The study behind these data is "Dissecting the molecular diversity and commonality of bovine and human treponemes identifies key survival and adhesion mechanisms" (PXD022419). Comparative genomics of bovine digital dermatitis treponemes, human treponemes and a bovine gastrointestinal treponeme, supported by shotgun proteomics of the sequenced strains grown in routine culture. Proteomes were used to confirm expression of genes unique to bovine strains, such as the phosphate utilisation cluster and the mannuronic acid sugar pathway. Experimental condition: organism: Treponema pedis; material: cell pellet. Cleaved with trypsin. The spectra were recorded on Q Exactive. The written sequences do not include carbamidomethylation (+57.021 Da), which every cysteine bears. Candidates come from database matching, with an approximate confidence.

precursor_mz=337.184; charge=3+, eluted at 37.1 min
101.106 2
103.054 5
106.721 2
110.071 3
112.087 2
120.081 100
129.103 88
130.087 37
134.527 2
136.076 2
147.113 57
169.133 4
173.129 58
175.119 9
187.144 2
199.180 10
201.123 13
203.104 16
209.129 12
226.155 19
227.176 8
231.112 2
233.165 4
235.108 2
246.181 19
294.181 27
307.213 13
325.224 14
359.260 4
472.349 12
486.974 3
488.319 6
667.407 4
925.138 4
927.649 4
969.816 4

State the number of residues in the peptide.
The peptide is 8 residues long.

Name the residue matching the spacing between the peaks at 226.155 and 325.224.
Taking the difference yields 99.069, in agreement with valine (V), residue mass 99.068.

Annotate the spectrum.
101.11 = a(1) | 120.08 = immonium F | 129.10 = y(1)-H2O | 130.09 = y(1)-NH3 | 147.11 = y(1) | 209.13 = b(2)-NH3 | 226.16 = b(2) | 294.18 = y(2) | 307.21 = b(3)-H2O | 325.22 = b(3)

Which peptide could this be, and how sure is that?
- KPVEDFFK [90%]

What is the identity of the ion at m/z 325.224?
Ion: b(3). m/z: 325.224. Corresponds to the first 3 residues (KPV), charge 1+.

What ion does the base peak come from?
For m/z 120.081, the assignment is immonium F: the immonium ion of phenylalanine.

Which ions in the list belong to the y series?
y1 and y2.